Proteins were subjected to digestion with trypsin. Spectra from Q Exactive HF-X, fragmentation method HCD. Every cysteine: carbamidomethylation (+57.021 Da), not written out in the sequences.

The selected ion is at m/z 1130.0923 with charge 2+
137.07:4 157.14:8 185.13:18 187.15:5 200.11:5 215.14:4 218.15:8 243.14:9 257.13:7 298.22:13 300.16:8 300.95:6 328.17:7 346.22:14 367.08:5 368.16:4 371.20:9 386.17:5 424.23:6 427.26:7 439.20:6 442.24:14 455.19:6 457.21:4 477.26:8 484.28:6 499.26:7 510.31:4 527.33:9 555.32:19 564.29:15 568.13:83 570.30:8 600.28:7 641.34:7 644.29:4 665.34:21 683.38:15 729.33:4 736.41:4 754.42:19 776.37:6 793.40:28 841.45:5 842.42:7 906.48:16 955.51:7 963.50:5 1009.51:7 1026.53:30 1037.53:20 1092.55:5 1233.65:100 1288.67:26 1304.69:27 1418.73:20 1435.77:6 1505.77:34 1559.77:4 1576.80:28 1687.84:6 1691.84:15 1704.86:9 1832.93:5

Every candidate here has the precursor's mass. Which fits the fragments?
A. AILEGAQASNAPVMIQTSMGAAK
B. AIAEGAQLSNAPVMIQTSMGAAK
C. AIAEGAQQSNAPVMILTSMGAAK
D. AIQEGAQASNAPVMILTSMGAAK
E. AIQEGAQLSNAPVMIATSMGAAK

AILEGAQASNAPVMIQTSMGAAK, option A. Totals of matched b and y ions: 23 for A, 16 for B, 6 for C, 8 for D and 8 for E.

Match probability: 99%
Explained peaks: a2 at 157.14, b2 at 185.13, int AQ at 200.11, int LE-CO at 215.14, y2 at 218.15, int LE at 243.14, int GAQ at 257.13, b3 at 298.22, int LEG at 300.16, int GAQA at 328.17, y4 at 346.22, int LEGA at 371.20, int EGAQ at 386.17, b4 at 427.26, y5 at 477.26, b5 at 484.28, a6 at 527.33, b6 at 555.32, y6 at 564.29, y7 at 665.34, b7 at 683.38, b8-H2O at 736.41, b8 at 754.42, y8-NH3 at 776.37, y8 at 793.40, b9 at 841.45, y9 at 906.48, b11-NH3 at 1009.51, b11 at 1026.53, y10 at 1037.53, y12 at 1233.65, y13 at 1304.69, y14 at 1418.73, y15 at 1505.77, y16-NH3 at 1559.77, y16 at 1576.80, y17-NH3 at 1687.84, y17 at 1704.86, y19 at 1832.93